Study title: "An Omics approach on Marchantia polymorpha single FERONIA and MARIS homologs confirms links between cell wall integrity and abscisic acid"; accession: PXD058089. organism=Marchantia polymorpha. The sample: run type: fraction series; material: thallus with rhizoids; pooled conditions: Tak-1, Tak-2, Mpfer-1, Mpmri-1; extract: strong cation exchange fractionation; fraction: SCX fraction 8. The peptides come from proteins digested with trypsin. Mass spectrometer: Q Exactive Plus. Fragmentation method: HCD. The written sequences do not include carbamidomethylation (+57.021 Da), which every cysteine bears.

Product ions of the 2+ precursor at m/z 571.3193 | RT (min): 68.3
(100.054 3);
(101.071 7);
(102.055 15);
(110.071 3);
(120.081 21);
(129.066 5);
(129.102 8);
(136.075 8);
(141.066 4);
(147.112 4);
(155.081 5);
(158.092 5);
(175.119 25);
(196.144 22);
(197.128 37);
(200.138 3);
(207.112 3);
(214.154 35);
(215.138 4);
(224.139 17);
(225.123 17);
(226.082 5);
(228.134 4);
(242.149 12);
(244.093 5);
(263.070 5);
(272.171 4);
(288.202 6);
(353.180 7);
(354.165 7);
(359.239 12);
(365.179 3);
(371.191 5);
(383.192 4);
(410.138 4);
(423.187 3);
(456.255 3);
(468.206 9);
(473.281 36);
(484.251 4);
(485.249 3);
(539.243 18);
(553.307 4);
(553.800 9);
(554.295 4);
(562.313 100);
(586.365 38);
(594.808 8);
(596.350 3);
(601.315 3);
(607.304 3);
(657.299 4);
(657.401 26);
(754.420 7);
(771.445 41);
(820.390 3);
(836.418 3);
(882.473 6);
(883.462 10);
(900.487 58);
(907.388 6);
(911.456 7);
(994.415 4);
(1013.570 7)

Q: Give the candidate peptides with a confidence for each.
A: QLENALNALR
Conf.: 0.99
Next best: nothing close

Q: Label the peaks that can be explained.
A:
562.31 p-H2O^2
900.49 y8
771.45 y7
586.37 y5
473.28 y4
214.15 a2
657.40 y6
175.12 y1
539.24 b5-NH3
225.12 b2-NH3
224.14 b2-H2O
102.06 immonium E
359.24 y3
242.15 b2
883.46 y8-NH3
468.21 b4-NH3
1013.57 y9
353.18 b3-H2O
754.42 y7-NH3
101.07 a1
354.17 b3-NH3
288.20 y2
882.47 y8-H2O
244.09 internal EN
226.08 internal EN-H2O
371.19 b3
158.09 y1-NH3
228.13 internal LN
456.26 y4-NH3
200.14 internal LN-CO
836.42 b8-H2O

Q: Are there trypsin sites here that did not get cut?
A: Missed sites: 0.

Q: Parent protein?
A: ABC transporter domain-containing protein (AXG93_531s1170, A0A176VP08), residues 243 to 252.

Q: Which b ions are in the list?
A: b2 and b3.

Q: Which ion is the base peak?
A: The ion p-H2O^2 gives the peak at m/z 562.313; it corresponds to the whole peptide after loss of water.